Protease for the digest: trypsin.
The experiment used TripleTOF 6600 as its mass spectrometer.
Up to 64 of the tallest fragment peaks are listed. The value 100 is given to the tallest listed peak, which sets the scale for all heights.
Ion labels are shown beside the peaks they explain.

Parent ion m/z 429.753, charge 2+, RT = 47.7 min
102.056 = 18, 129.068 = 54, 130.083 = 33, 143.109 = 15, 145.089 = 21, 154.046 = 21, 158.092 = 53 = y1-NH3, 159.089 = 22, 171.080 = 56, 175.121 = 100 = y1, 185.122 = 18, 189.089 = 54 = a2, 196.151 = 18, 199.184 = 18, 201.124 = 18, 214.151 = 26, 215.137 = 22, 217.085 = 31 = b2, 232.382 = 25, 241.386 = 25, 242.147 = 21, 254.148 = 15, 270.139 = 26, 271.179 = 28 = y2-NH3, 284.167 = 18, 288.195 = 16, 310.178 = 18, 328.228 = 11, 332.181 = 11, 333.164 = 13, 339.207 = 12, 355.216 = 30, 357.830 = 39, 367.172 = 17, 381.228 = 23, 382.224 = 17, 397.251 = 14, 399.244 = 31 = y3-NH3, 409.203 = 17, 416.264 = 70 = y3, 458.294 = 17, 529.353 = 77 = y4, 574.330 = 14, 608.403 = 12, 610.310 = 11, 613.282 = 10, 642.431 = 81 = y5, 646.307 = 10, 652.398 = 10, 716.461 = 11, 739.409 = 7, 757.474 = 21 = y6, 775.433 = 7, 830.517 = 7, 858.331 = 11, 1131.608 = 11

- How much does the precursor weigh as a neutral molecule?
  Multiplying (m/z − 1.00728) by 2 gives a neutral mass of 857.491 Da.

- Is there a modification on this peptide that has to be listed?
  No.

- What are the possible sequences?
  * TDLIQLR (prob. 95%)

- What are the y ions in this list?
  y1, y3, y4, y5 and y6.

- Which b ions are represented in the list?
  b2.

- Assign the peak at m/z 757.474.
  What appears at m/z 757.474 is y6, namely the last 6 residues (DLIQLR), charge 1+.

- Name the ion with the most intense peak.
  mz=175.121; ion=y1; description=the last residue (R), charge 1+